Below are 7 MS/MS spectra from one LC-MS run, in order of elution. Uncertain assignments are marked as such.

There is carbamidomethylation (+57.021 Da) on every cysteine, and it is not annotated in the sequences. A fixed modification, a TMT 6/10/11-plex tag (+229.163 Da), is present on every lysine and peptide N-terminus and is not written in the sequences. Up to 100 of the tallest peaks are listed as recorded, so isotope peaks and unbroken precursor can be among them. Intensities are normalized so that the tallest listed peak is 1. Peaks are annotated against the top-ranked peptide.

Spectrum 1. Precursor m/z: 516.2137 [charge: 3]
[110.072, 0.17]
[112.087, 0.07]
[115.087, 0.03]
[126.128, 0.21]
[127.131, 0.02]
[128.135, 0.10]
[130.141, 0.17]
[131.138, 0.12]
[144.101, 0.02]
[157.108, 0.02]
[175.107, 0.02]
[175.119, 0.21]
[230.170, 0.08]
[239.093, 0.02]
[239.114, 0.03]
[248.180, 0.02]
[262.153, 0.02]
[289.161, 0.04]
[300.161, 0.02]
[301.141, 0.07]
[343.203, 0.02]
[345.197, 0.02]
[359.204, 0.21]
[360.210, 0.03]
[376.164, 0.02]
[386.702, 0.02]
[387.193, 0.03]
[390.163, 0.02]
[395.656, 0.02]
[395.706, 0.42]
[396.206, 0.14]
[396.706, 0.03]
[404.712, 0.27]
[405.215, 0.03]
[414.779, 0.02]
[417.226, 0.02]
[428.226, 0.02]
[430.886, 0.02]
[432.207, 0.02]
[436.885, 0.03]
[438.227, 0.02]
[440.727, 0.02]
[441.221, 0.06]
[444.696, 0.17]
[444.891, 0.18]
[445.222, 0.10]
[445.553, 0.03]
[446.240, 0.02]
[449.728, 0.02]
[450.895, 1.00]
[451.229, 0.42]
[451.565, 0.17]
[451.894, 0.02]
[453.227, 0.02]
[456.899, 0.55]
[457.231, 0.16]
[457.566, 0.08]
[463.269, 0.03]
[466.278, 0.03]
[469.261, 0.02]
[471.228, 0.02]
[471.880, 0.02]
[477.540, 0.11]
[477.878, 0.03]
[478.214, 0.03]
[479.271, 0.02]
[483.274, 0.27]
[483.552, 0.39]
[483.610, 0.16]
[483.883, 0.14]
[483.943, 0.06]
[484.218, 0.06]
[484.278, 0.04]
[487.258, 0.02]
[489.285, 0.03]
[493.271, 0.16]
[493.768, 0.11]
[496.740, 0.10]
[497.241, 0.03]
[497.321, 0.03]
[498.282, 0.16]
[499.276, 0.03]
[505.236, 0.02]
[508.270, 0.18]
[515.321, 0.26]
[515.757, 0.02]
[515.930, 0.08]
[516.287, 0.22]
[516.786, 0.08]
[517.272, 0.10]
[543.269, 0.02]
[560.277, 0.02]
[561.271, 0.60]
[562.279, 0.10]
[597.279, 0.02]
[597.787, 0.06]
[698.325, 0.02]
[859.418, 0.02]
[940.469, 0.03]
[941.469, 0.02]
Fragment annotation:
175.119,y1 +R
262.153,y2 +S
359.204,y3 +P
345.197,b1 +D
446.240,b2 +T
561.271,b3 +D
698.325,b4 +H
157.108,y1-H2O
376.164,y6-H3PO4²⁺
444.696,y7-H3PO4²⁺
428.226,b2-H2O
543.269,b3-H2O
483.552,p-H3PO4³⁺
110.072,immonium H
112.087,immonium R-NH3
230.170,whole tag
126.128,reporter
127.131,reporter
128.135,reporter
130.141,reporter
131.138,reporter
360.210,y3 M+1
483.883,p-H3PO4³⁺ M+1
484.218,p-H3PO4³⁺ M+2
562.279,b3 M+1
Match: DTDHS[+79.9663]RS[+79.9663]PSR, very high
Theoretical neutral mass: 1545.6177 Da
Error: +1.0 ppm
Bonds covered: 7 of 9
Species: Mus musculus
Stretches of unproven order: S5-S7

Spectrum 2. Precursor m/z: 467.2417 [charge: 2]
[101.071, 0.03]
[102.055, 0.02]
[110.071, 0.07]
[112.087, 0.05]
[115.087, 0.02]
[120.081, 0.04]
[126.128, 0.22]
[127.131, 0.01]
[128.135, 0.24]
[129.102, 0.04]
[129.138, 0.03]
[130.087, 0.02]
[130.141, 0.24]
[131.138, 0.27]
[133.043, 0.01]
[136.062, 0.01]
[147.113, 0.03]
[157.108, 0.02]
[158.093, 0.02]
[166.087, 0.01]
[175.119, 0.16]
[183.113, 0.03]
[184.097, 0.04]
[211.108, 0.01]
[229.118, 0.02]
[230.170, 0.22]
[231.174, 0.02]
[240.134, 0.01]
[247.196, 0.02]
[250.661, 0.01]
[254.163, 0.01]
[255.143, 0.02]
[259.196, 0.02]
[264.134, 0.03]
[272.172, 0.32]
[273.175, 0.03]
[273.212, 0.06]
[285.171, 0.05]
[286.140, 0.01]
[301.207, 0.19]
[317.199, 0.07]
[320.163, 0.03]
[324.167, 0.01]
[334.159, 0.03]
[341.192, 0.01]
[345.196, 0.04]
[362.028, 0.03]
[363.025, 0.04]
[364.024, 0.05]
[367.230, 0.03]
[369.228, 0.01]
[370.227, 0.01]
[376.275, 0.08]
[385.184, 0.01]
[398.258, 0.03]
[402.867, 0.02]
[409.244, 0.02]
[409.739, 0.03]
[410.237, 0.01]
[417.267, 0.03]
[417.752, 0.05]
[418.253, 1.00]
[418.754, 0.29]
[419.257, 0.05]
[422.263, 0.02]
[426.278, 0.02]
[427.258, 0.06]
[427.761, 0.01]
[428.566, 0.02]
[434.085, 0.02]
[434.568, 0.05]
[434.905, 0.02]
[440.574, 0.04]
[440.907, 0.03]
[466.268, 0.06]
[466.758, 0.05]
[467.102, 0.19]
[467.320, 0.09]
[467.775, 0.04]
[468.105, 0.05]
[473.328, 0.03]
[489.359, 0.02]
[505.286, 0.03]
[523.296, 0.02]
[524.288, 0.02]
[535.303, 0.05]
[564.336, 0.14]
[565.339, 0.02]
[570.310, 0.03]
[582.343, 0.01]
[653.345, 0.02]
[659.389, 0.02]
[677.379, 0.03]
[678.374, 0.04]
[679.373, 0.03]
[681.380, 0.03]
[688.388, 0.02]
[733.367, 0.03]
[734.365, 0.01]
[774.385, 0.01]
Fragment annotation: none
Match: unassigned

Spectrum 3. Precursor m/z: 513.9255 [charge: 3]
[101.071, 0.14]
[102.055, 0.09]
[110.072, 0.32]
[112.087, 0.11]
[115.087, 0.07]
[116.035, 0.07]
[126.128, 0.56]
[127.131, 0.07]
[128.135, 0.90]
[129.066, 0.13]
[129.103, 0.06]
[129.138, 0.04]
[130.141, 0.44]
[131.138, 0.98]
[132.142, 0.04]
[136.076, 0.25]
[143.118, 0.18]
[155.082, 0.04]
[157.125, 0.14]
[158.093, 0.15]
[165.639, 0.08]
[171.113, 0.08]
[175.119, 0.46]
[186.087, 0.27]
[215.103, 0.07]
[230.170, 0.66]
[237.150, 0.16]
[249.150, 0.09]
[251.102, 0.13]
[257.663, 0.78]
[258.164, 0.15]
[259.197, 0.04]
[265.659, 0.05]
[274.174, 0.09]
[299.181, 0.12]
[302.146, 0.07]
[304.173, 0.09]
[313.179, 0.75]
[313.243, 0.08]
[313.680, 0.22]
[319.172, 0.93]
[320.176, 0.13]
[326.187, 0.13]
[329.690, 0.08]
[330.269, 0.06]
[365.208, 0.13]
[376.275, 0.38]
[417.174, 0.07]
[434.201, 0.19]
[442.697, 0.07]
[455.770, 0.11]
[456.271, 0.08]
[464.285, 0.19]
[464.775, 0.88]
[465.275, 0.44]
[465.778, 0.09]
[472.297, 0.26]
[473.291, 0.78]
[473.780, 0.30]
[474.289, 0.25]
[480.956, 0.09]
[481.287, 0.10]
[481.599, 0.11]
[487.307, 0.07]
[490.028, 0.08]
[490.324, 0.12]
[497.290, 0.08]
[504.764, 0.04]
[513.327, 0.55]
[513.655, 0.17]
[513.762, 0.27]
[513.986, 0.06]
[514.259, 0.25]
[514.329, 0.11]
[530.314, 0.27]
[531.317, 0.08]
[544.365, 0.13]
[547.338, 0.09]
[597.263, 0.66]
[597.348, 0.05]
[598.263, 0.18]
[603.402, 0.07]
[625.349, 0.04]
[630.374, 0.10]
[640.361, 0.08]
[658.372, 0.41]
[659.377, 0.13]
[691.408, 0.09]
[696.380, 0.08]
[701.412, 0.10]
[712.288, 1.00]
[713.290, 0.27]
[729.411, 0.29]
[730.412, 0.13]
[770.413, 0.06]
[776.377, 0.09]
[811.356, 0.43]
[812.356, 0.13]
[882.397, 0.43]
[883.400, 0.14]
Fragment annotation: none
Match: unidentified

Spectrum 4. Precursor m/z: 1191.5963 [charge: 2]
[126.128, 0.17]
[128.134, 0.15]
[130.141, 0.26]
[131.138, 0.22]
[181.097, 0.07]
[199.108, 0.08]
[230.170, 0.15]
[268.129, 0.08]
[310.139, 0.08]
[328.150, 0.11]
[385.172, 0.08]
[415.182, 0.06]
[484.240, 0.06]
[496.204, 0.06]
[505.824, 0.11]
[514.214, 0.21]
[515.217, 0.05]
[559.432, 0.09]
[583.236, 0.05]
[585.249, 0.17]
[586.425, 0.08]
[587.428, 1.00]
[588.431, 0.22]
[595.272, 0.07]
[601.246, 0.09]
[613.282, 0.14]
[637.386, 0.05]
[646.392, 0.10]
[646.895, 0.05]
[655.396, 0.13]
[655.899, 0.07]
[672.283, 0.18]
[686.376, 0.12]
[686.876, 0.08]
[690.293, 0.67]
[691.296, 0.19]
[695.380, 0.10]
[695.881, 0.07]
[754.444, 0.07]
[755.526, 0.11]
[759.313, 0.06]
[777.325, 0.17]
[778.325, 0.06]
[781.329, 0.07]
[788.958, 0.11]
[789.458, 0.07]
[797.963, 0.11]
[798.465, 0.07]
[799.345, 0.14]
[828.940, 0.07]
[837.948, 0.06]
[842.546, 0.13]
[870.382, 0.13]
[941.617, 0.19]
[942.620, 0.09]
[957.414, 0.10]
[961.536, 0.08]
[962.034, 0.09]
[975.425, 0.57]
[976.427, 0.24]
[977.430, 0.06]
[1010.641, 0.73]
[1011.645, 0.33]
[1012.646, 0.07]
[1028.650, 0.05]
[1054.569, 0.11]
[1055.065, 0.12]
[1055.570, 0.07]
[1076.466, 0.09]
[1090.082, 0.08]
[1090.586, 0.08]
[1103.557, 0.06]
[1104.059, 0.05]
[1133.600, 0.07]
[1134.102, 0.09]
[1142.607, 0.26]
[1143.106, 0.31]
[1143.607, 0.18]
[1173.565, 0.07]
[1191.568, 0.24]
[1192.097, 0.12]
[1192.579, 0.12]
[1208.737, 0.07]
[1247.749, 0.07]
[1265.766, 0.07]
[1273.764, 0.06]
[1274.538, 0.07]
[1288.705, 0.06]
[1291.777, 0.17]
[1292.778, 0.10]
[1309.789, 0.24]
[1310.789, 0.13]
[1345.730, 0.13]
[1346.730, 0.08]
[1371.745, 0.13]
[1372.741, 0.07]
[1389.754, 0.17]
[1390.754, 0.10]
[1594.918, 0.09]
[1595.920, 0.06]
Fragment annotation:
690.293,y7
777.325,y8 +S
975.425,y10 +PT
1076.466,y11 +T
587.428,b1 +K
842.546,b4 +PAS
941.617,b5 +V
1103.557,b17²⁺
672.283,y7-H2O
759.313,y8-H2O
957.414,y10-H2O
1010.641,b6-H3PO4
1208.737,b8-H3PO4
1288.705,b8-H2O
1309.789,b9-H3PO4
1389.754,b9-H2O
655.396,b9-H3PO4²⁺
695.380,b9-H2O²⁺
754.444,b11-H3PO4²⁺
1594.918,b12-H3PO4
797.963,b12-H3PO4²⁺
837.948,b12-H2O²⁺
961.536,b15-H3PO4²⁺
1054.569,b17-H3PO4²⁺
1090.082,b18-H3PO4²⁺
559.432,a1
1142.607,p-H3PO4²⁺
181.097,PT-H2O internal
199.108,PT internal
310.139,PTE-H2O internal
328.150,PTE internal
385.172,PTEG internal
415.182,SPTE internal
484.240,PTSPT internal
514.214,PTEGE internal
585.249,PTEGEA internal
613.282,PTSPTE internal
230.170,whole tag
126.128,reporter
128.134,reporter
130.141,reporter
131.138,reporter
515.217,PTEGE internal M+1
588.431,b1 M+1
655.899,b9-H3PO4²⁺ M+1
691.296,y7 M+1
695.881,b9-H2O²⁺ M+1
778.325,y8 M+1
798.465,b12-H3PO4²⁺ M+1
942.620,b5 M+1
962.034,b15-H3PO4²⁺ M+1
976.427,y10 M+1
977.430,y10 M+2
1011.645,b6-H3PO4 M+1
1012.646,b6-H3PO4 M+2
1055.065,b17-H3PO4²⁺ M+1
1055.570,b17-H3PO4²⁺ M+2
1090.586,b18-H3PO4²⁺ M+1
1104.059,b17²⁺ M+1
1143.106,p-H3PO4²⁺ M+1
1143.607,p-H3PO4²⁺ M+2
1310.789,b9-H3PO4 M+1
1390.754,b9-H2O M+1
1595.920,b12-H3PO4 M+1
Match: KPASVS[+79.9663]PTTPTSPTEGEAS, high
Theoretical neutral mass: 2381.1769 Da
Error: +0.5 ppm
Bonds covered: 8 of 18
Species: Mus musculus
Stretches of unproven order: P2-S4, S6-T8, P10-T11, P13-E17, A18-S19

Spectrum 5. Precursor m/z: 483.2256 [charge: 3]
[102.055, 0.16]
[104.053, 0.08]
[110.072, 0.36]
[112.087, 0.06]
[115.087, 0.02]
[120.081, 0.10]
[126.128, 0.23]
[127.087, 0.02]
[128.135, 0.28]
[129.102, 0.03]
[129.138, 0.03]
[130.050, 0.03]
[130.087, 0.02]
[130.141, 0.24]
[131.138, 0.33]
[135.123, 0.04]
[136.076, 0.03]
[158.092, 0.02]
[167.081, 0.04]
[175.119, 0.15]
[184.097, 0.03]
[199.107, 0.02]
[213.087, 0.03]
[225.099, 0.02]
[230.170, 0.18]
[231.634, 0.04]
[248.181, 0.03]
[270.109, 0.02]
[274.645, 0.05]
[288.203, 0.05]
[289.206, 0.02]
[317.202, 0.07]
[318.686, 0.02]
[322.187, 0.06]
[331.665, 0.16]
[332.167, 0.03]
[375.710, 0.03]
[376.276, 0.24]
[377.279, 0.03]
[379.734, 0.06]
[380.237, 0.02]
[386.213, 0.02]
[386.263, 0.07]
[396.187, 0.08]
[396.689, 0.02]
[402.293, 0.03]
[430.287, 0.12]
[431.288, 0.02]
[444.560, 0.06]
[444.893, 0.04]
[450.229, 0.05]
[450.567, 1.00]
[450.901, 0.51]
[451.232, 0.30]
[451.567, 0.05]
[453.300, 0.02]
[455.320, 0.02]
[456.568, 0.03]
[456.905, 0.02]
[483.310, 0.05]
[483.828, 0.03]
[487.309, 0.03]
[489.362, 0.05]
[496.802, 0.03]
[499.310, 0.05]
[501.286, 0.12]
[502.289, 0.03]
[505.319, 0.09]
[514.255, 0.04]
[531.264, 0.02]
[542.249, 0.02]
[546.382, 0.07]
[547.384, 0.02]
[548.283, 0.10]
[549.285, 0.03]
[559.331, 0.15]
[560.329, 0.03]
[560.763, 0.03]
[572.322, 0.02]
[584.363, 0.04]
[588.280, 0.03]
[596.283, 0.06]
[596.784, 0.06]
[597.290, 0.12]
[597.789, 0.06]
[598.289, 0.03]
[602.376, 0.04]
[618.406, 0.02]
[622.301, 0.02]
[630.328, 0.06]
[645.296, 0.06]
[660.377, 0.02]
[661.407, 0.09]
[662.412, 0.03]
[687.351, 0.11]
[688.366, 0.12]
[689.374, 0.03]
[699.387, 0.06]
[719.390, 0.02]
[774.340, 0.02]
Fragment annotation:
175.119,y1 +R
231.634,y3²⁺ +MR
317.202,b1 +S
430.287,b2 +L
559.331,b3 +E
688.366,b4 +E
158.092,y1-NH3
331.665,y5-H3PO4²⁺
396.187,y6-H3PO4²⁺
402.293,a2
660.377,a4
450.567,p-H3PO4³⁺
102.055,immonium E
104.053,immonium M
112.087,immonium R-NH3
230.170,whole tag
126.128,reporter
128.135,reporter
129.138,reporter
130.141,reporter
131.138,reporter
332.167,y5-H3PO4²⁺ M+1
396.689,y6-H3PO4²⁺ M+1
431.288,b2 M+1
450.901,p-H3PO4³⁺ M+1
451.232,p-H3PO4³⁺ M+2
451.567,p-H3PO4³⁺ M+3
560.329,b3 M+1
689.374,b4 M+1
Match: SLEEMS[+79.9663]MRR, moderate

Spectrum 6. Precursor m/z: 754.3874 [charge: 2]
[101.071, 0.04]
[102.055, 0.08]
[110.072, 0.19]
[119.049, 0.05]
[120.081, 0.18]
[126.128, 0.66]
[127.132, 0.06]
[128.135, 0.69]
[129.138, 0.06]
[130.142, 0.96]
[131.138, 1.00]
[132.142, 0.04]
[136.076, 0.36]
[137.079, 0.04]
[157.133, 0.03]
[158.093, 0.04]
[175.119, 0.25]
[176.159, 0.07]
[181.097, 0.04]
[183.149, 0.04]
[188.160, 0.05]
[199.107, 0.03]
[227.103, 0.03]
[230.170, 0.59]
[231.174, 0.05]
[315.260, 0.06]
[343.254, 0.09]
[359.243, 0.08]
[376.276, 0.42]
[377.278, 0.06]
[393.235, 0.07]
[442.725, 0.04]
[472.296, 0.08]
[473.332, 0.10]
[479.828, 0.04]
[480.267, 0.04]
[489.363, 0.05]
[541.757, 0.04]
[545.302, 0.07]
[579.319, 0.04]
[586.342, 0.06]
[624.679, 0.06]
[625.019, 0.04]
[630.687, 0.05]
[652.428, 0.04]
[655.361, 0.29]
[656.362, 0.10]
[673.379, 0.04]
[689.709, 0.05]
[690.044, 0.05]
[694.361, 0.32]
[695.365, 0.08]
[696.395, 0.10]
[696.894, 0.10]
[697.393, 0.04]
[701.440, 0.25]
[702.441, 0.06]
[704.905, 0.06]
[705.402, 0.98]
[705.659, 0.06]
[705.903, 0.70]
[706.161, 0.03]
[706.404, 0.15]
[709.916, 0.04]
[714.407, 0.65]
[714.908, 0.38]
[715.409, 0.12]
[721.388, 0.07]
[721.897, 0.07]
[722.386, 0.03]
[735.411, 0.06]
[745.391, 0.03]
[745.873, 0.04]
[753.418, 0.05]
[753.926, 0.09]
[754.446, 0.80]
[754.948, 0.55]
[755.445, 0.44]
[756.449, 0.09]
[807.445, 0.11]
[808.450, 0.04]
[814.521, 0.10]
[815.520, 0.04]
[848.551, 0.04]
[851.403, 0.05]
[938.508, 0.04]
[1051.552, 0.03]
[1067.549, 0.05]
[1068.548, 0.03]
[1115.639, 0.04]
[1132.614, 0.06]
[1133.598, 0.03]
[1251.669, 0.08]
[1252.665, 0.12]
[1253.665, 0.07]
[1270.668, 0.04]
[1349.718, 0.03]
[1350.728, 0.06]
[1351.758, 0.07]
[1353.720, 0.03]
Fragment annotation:
175.119,y1 +R
359.243,y3 +AL
545.302,y5 +GE
343.254,b1 +L
472.296,b2 +E
586.342,b3 +N
158.093,y1-NH3
938.508,y9-H3PO4
1067.549,y10-H3PO4
655.361,b4-H3PO4
1051.552,b8-H3PO4
315.260,a1
705.402,p-H3PO4²⁺
745.391,p-H2O²⁺
745.873,p-NH3²⁺
102.055,immonium E
230.170,whole tag
126.128,reporter
127.132,reporter
128.135,reporter
129.138,reporter
130.142,reporter
131.138,reporter
132.142,reporter M+1
231.174,whole tag M+1
656.362,b4-H3PO4 M+1
705.903,p-H3PO4²⁺ M+1
706.404,p-H3PO4²⁺ M+2
1068.548,y10-H3PO4 M+1
Match: LENS[+79.9663]PLGEALR, high
Theoretical neutral mass: 1506.7646 Da
Error: -2.9 ppm
Bonds covered: 6 of 10
Species: Mus musculus
Stretches of unproven order: S4-L6, G7-E8, A9-L10
Another precursor seems to contribute: YSVDIPLDK, charge 2, m/z 754.44; its peaks: y1 376.276, b2 480.267, b4 694.361, y4 701.440, b5 807.445, y5 814.521, b8 1132.614

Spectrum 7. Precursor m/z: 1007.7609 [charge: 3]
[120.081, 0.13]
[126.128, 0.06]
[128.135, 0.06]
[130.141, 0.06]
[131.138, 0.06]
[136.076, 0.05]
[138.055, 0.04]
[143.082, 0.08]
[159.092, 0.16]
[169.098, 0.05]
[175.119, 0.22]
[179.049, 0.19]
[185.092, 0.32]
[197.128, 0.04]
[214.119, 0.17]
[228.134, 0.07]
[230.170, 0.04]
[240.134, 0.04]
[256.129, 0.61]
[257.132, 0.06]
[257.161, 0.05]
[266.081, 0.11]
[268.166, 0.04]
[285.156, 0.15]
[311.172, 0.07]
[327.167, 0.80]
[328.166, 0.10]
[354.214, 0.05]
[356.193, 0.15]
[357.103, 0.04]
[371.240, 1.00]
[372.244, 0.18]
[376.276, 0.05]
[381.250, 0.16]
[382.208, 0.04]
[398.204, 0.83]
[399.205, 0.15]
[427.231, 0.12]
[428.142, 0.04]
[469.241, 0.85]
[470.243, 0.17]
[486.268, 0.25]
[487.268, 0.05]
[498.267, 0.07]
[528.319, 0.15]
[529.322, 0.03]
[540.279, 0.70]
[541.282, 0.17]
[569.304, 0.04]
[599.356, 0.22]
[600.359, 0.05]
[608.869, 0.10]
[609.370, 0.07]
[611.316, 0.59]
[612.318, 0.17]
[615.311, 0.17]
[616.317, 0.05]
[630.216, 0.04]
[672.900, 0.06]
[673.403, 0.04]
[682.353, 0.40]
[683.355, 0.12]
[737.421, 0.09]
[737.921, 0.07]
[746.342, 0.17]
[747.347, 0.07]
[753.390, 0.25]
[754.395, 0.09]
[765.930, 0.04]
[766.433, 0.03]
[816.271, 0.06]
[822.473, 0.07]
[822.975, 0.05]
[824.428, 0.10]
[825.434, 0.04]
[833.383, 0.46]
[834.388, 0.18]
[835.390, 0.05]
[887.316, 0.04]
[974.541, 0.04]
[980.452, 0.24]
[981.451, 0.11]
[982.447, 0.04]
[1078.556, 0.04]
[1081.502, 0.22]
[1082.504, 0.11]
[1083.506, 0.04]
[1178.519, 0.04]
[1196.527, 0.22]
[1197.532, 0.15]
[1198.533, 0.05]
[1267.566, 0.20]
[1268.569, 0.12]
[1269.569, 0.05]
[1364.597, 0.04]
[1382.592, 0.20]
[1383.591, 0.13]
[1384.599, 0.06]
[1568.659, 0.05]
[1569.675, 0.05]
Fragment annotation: none
Match: unassigned

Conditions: Sample source (organism): Mus musculus. Conditions of this sample: material: liver; extract: phosphopeptides (IMAC enrichment). Digestion protease: trypsin. The peptide ions were fragmented by HCD; the mass spectrometer was Q Exactive Plus.